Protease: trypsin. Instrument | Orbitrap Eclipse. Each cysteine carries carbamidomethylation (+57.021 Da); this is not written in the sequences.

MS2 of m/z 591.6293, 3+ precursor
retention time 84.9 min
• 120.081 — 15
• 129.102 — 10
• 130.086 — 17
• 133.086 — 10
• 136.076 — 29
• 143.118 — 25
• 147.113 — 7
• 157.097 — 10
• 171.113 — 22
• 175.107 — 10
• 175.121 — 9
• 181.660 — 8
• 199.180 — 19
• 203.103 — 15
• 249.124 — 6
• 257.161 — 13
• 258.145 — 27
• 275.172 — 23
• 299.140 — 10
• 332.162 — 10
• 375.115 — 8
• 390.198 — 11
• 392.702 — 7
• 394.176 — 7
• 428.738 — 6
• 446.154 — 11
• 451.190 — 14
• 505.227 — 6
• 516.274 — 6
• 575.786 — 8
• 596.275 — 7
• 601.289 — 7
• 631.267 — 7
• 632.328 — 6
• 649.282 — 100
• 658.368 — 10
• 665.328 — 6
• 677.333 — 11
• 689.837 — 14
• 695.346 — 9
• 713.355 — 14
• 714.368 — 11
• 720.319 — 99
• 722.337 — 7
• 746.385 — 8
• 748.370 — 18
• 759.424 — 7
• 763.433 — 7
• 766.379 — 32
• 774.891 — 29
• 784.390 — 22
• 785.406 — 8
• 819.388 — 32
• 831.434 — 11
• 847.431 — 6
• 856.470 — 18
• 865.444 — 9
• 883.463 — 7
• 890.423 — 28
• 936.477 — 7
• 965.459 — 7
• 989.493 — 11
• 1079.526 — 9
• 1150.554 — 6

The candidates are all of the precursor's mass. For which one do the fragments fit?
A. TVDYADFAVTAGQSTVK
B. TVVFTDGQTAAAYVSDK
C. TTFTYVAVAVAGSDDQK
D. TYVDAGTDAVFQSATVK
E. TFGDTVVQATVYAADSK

C, sequence TTFTYVAVAVAGSDDQK. Ion types: b and y; matched: 1 for A, 1 for B, 13 for C, 1 for D and 2 for E.

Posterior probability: 99%
Explained peaks:
ion	m/z
imm(F)	120.081
y1-H2O	129.102
y1-NH3	130.086
imm(Y)	136.076
internal-VA-CO	143.118
y1	147.113
internal-VA	171.113
a2	175.107
b2	203.103
internal-TF	249.124
y2-H2O	257.161
y2-NH3	258.145
y2	275.172
b3-H2O	332.162
internal-GSDD	375.115
y3	390.198
internal-SDDQ	446.154
y4	505.227
b5-H2O	596.275
y6-H2O	631.267
y6	649.282
b6-H2O	695.346
b6	713.355
y7	720.319
b7-H2O	766.379
b7	784.390
y8	819.388
b8-H2O	865.444
b8	883.463
y9	890.423
b9-H2O	936.477
y10	989.493